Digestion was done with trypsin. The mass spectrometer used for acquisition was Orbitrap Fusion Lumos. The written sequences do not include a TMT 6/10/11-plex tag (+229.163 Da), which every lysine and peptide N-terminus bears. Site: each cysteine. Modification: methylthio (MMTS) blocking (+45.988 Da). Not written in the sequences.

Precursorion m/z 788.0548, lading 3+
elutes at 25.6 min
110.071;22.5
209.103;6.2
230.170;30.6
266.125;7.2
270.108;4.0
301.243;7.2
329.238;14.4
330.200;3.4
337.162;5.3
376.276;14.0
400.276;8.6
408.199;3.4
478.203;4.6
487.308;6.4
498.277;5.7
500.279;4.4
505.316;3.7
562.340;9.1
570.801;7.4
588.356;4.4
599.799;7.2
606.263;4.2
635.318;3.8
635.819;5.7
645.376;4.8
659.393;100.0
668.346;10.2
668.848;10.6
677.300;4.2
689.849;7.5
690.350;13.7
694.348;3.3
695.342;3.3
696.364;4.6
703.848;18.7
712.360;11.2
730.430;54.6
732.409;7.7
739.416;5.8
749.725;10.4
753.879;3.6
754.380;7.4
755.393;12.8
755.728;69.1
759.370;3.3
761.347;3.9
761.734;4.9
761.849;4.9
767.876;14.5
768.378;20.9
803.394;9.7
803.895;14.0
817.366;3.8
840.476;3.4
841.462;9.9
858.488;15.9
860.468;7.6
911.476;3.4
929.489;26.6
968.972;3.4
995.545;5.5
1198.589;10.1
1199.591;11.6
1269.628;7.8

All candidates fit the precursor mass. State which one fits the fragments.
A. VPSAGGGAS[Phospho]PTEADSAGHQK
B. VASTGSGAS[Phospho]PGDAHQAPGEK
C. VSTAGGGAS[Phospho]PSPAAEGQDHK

The answer is B. Matching the b and y ions to the spectrum gives 2 for A, 17 for B and 4 for C.

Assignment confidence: 0.99
Fragment annotation: {"110.071": "immonium H", "209.103": "int AH", "230.170": "cleaved tag", "266.125": "int HQ", "270.108": "int PGD", "301.243": "a1", "329.238": "b1", "330.200": "y4^2", "337.162": "int AHQ", "376.276": "y1", "400.276": "b2", "408.199": "int AHQA", "478.203": "int PGDAH", "487.308": "b3", "498.277": "y7^2", "505.316": "y2", "562.340": "y3", "588.356": "b4", "606.263": "int PGDAHQ", "645.376": "b5", "659.393": "y4", "668.346": "y11^2", "668.848": "y11^2 M+1", "703.848": "b14-H3PO4^2", "730.430": "y5", "732.409": "b6", "755.393": "prec-H3PO4^3", "767.876": "b15-H3PO4^2", "768.378": "b15-H3PO4^2 M+1", "803.394": "b16-H3PO4^2", "803.895": "b16-H3PO4^2 M+1", "840.476": "y6-H2O", "841.462": "y6-NH3", "858.488": "y6", "860.468": "b8", "929.489": "b9-H3PO4", "995.545": "y7", "1198.589": "b12-H3PO4", "1199.591": "b12-H3PO4 M+1", "1269.628": "b13-H3PO4"}